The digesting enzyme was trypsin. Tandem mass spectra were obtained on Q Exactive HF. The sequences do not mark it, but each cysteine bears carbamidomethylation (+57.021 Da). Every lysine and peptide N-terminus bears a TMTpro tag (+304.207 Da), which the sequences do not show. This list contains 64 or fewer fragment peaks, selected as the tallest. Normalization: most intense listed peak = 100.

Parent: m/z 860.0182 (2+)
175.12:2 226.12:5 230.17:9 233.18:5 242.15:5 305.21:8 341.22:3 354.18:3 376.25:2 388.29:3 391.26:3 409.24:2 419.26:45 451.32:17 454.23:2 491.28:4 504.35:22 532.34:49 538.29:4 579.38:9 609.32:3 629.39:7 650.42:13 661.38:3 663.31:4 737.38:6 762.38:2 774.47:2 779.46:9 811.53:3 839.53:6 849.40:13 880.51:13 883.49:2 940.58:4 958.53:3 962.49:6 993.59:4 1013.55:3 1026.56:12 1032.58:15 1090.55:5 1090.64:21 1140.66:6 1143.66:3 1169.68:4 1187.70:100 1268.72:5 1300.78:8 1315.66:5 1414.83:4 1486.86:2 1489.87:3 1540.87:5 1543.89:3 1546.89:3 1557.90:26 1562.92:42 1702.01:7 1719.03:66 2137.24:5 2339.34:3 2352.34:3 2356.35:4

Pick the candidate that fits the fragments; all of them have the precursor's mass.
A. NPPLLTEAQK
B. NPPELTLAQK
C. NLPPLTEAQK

The answer is C, NLPPLTEAQK. b and y ion matches: 12 for A, 7 for B and 16 for C.

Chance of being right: 0.99
Annotation: 305.21 [whole tag] | 391.26 [a1] | 409.24 [PPLT internal] | 419.26 [b1] | 451.32 [y1] | 504.35 [a2] | 532.34 [b2] | 538.29 [PPLTE internal] | 579.38 [y2] | 609.32 [PPLTEA internal] | 629.39 [b3] | 650.42 [y3] | 779.46 [y4] | 811.53 [a5] | 839.53 [b5] | 880.51 [y5] | 940.58 [b6] | 993.59 [y6] | 1090.64 [y7] | 1140.66 [b8] | 1169.68 [y8-H2O] | 1187.70 [y8] | 1268.72 [b9] | 1300.78 [y9] | 1719.03 [parent]